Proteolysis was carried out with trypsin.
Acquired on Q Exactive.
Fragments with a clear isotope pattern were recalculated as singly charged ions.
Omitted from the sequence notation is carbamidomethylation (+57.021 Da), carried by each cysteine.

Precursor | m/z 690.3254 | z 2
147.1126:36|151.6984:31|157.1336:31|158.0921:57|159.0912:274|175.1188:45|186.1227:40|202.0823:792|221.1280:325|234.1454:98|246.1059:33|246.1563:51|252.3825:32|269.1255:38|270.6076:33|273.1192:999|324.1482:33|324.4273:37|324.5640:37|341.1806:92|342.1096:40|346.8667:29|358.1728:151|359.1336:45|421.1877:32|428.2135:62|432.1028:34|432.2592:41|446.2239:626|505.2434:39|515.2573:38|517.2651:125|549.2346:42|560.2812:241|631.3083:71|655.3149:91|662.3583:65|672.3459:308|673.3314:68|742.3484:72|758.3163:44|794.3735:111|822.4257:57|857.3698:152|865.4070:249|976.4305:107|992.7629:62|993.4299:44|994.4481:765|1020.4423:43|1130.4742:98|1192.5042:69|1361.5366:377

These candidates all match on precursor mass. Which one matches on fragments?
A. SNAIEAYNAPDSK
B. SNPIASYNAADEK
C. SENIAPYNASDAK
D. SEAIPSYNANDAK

The peptide is SNAIEAYNAPDSK (A).

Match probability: 0.99
Identified fragments:
m/z 147.1126: y1
m/z 202.0823: b2
m/z 234.1454: y2
m/z 273.1192: b3
m/z 428.2135: y4-H2O
m/z 446.2239: y4
m/z 517.2651: y5
m/z 631.3083: y6
m/z 794.3735: y7
m/z 865.4070: y8
m/z 976.4305: y9-H2O
m/z 994.4481: y9